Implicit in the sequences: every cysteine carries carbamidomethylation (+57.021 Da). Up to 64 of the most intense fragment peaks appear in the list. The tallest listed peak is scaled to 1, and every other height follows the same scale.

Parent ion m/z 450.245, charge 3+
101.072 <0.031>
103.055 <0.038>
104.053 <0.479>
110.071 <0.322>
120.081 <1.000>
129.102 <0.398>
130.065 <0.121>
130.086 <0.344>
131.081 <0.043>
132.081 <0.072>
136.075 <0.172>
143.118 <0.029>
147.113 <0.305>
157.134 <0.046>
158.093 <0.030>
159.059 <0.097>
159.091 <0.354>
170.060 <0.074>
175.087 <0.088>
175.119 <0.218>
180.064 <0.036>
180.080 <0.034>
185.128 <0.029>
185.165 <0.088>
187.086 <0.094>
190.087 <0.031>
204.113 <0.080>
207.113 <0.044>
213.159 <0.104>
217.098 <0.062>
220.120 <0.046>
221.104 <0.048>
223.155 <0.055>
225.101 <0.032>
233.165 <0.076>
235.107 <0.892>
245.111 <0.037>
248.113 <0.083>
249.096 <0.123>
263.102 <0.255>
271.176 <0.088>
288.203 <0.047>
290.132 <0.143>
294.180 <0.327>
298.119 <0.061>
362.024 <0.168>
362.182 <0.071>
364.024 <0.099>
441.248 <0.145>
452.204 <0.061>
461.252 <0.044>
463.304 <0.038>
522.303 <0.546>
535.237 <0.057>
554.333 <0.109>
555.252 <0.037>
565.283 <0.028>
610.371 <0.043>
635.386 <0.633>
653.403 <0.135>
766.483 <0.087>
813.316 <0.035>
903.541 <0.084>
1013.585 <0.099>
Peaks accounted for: y1 +K (147.113); y2 +F (294.180); y3 +F (441.248); y4 +L (554.333); y5 +V (653.403); y6 +I (766.483); y7 +H (903.541); y1-H2O (129.102); y1-NH3 (130.086); a2 (290.132); int(WQH) (452.204); int(HIVL) (463.304); int(WQHI) (565.283); Imm-Q (101.072); Imm-M (104.053); Imm-H (110.071); Imm-F (120.081); Imm-W (159.091)
Top candidate: MWQHIVLFFK (98%)
Modified residues: none; Molecular formula: C68H97N15O12S; Backbone bonds with an ion: 7 of 9; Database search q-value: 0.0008; Measured neutral mass: 1347.713 Da; Stretches of unproven order: M1-Q3

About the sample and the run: Enzymatic digestion was performed using trypsin. Mass spectrometer: Q Exactive. Fragment m/z values are singly charged equivalents where a charge could be assigned, and as recorded otherwise.